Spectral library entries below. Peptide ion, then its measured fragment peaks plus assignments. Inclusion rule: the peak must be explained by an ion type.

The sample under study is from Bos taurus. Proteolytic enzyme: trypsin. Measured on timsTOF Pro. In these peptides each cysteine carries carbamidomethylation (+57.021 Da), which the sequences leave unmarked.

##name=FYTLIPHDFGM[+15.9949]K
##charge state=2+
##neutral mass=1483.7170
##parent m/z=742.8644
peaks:
m/z = 283.144 intensity = 113 ion = a2+
m/z = 394.171 intensity = 151 ion = b3-H2O+
m/z = 412.185 intensity = 358 ion = b3+
m/z = 424.187 intensity = 28 ion = y7++
m/z = 497.271 intensity = 80 ion = a4+
m/z = 498.236 intensity = 62 ion = y4+
m/z = 507.254 intensity = 290 ion = b4-H2O+
m/z = 525.267 intensity = 247 ion = b4+
m/z = 549.265 intensity = 42 ion = y5-CH4SO+
m/z = 554.234 intensity = 33 ion = internal PHDFG
m/z = 613.261 intensity = 54 ion = y5+
m/z = 620.345 intensity = 81 ion = b5-H2O+
m/z = 733.860 intensity = 24 ion = parent-H2O++
m/z = 750.316 intensity = 60 ion = y6+
m/z = 783.371 intensity = 181 ion = y7-CH4SO+
m/z = 847.371 intensity = 1000 ion = y7+
m/z = 896.457 intensity = 43 ion = y8-CH4SO+
m/z = 960.453 intensity = 157 ion = y8+
m/z = 1174.584 intensity = 84 ion = y10+
m/z = 1484.708 intensity = 270 ion = parent+
$$$$
Conf.: 0.99

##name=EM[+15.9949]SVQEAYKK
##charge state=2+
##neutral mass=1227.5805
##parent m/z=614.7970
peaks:
m/z = 228.134 intensity = 56 ion = internal VQ
m/z = 275.206 intensity = 204 ion = y2+
m/z = 438.260 intensity = 120 ion = y3+
m/z = 444.202 intensity = 75 ion = internal SVQE
m/z = 445.175 intensity = 179 ion = b4-H2O+
m/z = 476.760 intensity = 72 ion = y8++
m/z = 509.302 intensity = 253 ion = y4+
m/z = 550.277 intensity = 227 ion = y9++
m/z = 582.794 intensity = 274 ion = parent-CH4SO++
m/z = 605.786 intensity = 361 ion = parent-H2O++
m/z = 606.293 intensity = 501 ion = parent-NH3++
m/z = 620.339 intensity = 106 ion = y5-H2O+
m/z = 638.347 intensity = 127 ion = y5+
m/z = 749.388 intensity = 114 ion = y6-NH3+
m/z = 766.402 intensity = 737 ion = y6+
m/z = 773.309 intensity = 68 ion = b7-H2O+
m/z = 865.469 intensity = 219 ion = y7+
m/z = 934.495 intensity = 293 ion = y8-H2O+
m/z = 952.506 intensity = 1000 ion = y8+
m/z = 1228.584 intensity = 822 ion = parent+
$$$$
Conf.: 0.99

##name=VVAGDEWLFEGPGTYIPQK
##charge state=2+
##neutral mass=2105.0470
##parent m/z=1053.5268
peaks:
m/z = 339.199 intensity = 68 ion = internal IPQ
m/z = 372.221 intensity = 1000 ion = y3+
m/z = 442.229 intensity = 51 ion = b5+
m/z = 485.311 intensity = 155 ion = y4+
m/z = 571.264 intensity = 288 ion = b6+
m/z = 739.346 intensity = 54 ion = b7-H2O+
m/z = 757.350 intensity = 39 ion = b7+
m/z = 870.432 intensity = 472 ion = b8+
m/z = 903.482 intensity = 141 ion = y8+
m/z = 960.504 intensity = 671 ion = y9+
m/z = 1017.493 intensity = 110 ion = b9+
m/z = 1045.018 intensity = 109 ion = parent-NH3++
m/z = 1089.554 intensity = 312 ion = y10+
m/z = 1146.545 intensity = 112 ion = b10+
m/z = 1203.567 intensity = 34 ion = b11+
m/z = 1204.561 intensity = 49 ion = b11+ 13C
m/z = 1236.637 intensity = 62 ion = y11+
m/z = 1349.702 intensity = 117 ion = y12+
m/z = 1907.895 intensity = 308 ion = y17+
m/z = 2106.048 intensity = 960 ion = parent+
$$$$
Conf.: 0.99